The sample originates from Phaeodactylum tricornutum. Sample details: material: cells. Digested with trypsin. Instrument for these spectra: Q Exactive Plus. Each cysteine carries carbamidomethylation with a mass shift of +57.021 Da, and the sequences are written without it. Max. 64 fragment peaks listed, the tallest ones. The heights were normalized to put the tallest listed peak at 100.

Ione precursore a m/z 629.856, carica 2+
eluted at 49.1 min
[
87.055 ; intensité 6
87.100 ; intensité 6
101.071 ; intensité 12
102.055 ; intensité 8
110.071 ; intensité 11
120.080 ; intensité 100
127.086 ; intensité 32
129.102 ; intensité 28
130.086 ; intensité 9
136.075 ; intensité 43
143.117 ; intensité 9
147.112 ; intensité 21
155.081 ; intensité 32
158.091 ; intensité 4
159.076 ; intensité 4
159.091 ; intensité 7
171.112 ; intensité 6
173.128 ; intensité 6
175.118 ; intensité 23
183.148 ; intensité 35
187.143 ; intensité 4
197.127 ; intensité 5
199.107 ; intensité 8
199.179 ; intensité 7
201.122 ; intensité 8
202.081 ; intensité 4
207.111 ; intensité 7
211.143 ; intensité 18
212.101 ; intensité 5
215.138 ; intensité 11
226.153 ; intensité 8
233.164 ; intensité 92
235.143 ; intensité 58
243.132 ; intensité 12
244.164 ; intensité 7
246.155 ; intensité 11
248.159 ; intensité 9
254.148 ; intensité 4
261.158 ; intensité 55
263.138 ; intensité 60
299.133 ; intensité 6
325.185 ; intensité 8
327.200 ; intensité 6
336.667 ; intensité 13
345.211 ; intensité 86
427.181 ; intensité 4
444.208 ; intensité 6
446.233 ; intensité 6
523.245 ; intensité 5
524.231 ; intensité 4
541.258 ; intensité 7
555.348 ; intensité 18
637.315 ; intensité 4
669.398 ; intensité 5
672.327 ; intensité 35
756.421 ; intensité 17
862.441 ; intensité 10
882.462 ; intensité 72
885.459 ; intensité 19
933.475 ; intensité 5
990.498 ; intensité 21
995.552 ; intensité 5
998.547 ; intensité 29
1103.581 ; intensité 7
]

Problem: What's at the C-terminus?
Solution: K (lysine).

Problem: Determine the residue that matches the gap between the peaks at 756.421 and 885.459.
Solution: Here the gap is 129.038, a match for glutamate (E) with its residue mass of 129.043.

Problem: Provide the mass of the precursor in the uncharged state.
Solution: 1257.697 Da, the result of (m/z minus 1.00728) times 2.

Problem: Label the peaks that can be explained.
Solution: {"immonium N": 87.055, "immonium E": 102.055, "immonium F": 120.080, "y1-H2O": 129.102, "y1-NH3": 130.086, "y1": 147.112, "a2": 233.164, "y2": 248.159, "b2": 261.158, "internal-SNP": 299.133, "internal-NPI": 325.185, "y3-H2O": 327.200, "y3": 345.211, "internal-LESN": 444.208, "y5": 555.348, "y7": 756.421, "y8": 885.459, "y9": 998.547}

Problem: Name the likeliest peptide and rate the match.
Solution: LFLESNPIPTK
Conf.: very high
Also possible: none